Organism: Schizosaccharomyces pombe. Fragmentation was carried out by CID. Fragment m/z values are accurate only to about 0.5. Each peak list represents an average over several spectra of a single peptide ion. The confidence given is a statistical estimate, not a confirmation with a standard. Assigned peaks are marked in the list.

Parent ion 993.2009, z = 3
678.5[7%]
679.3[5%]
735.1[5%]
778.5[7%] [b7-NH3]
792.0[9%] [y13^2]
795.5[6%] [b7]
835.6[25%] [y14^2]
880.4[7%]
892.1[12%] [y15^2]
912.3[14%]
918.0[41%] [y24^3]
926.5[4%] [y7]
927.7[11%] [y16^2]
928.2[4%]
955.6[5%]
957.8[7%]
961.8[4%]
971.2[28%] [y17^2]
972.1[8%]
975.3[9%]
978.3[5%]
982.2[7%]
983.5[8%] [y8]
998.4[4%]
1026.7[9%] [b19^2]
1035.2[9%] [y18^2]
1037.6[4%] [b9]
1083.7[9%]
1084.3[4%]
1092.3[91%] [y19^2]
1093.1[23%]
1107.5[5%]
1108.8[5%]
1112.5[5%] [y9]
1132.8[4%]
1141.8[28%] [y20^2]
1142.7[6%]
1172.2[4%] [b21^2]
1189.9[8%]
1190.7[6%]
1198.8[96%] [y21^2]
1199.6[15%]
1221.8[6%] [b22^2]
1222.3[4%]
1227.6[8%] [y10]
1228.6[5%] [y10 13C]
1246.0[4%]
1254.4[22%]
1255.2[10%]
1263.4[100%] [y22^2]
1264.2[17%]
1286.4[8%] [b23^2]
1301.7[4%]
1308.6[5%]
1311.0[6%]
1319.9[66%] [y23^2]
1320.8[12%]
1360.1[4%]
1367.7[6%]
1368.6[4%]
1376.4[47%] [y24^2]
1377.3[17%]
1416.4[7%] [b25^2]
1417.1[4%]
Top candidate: ILLLENVNQSALSNLKDEGYQVEFLK
Estimated probability: 0.99
Modifications: none
Molecular formula: C134H217N33O43
Source protein: Putative D-3-phosphoglycerate dehydrogenase (SPCC364.07, P87228)
Location: 58-83